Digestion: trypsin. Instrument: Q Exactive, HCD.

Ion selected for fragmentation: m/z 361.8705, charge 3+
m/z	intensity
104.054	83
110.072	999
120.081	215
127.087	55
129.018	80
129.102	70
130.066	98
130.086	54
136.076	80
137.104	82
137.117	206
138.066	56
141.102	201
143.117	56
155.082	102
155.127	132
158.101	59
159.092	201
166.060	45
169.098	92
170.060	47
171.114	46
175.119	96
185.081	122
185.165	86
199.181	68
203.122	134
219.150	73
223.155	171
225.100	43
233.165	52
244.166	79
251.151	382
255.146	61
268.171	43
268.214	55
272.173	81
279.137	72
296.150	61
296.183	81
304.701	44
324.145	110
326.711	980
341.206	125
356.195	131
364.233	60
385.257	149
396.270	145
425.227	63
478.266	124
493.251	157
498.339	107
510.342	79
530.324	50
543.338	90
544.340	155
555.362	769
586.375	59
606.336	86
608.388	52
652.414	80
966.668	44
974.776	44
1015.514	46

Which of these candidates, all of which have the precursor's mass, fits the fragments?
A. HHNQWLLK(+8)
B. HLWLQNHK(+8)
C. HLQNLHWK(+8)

C, i.e. HLQNLHWK(+8). b and y ions matched to peaks: 3 for A, 2 for B and 7 for C.

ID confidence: confident
Fragment assignments: 110.072 -> imm. H, 137.117 -> y1-H2O, 155.127 -> y1, 159.092 -> imm. W, 223.155 -> a2, 251.151 -> b2, 296.183 -> y4++, 341.206 -> y2, 356.195 -> prec-NH3+++, 478.266 -> y3, 493.251 -> b4, 606.336 -> b5